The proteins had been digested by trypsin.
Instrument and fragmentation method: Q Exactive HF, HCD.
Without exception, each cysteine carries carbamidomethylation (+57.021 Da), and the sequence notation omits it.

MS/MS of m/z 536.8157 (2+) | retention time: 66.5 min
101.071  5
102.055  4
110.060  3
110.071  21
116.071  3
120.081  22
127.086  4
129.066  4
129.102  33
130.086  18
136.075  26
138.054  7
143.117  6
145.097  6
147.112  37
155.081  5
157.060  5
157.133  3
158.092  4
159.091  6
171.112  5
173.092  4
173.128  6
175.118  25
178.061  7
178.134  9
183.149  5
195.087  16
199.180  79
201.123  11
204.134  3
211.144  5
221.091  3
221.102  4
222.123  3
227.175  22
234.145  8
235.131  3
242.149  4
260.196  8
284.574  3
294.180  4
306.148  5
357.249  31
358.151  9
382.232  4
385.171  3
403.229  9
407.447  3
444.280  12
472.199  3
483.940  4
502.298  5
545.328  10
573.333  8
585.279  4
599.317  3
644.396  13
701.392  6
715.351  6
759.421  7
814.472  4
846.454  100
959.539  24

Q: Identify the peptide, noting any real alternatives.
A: ILSDVTSPLK, confident, 99%

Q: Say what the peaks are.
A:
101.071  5 [unassigned]
102.055  4 [unassigned]
110.060  3 [unassigned]
110.071  21 [unassigned]
116.071  3 [unassigned]
120.081  22 [unassigned]
127.086  4 [unassigned]
129.066  4 [unassigned]
129.102  33 [y1-H2O]
130.086  18 [y1-NH3]
136.075  26 [unassigned]
138.054  7 [unassigned]
143.117  6 [unassigned]
145.097  6 [unassigned]
147.112  37 [y1]
155.081  5 [unassigned]
157.060  5 [unassigned]
157.133  3 [unassigned]
158.092  4 [unassigned]
159.091  6 [unassigned]
171.112  5 [unassigned]
173.092  4 [unassigned]
173.128  6 [LS-CO internal]
175.118  25 [unassigned]
178.061  7 [unassigned]
178.134  9 [unassigned]
183.149  5 [PL-CO internal]
195.087  16 [unassigned]
199.180  79 [a2]
201.123  11 [LS internal]
204.134  3 [unassigned]
211.144  5 [PL internal]
221.091  3 [unassigned]
221.102  4 [unassigned]
222.123  3 [unassigned]
227.175  22 [b2]
234.145  8 [unassigned]
235.131  3 [unassigned]
242.149  4 [unassigned]
260.196  8 [y2]
284.574  3 [unassigned]
294.180  4 [unassigned]
306.148  5 [unassigned]
357.249  31 [y3]
358.151  9 [unassigned]
382.232  4 [unassigned]
385.171  3 [unassigned]
403.229  9 [unassigned]
407.447  3 [unassigned]
444.280  12 [y4]
472.199  3 [unassigned]
483.940  4 [unassigned]
502.298  5 [unassigned]
545.328  10 [y5]
573.333  8 [unassigned]
585.279  4 [unassigned]
599.317  3 [unassigned]
644.396  13 [y6]
701.392  6 [unassigned]
715.351  6 [unassigned]
759.421  7 [y7]
814.472  4 [unassigned]
846.454  100 [y8]
959.539  24 [y9]

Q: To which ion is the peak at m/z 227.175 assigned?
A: m/z 227.175 is b2: the first 2 residues (IL), charge 1+.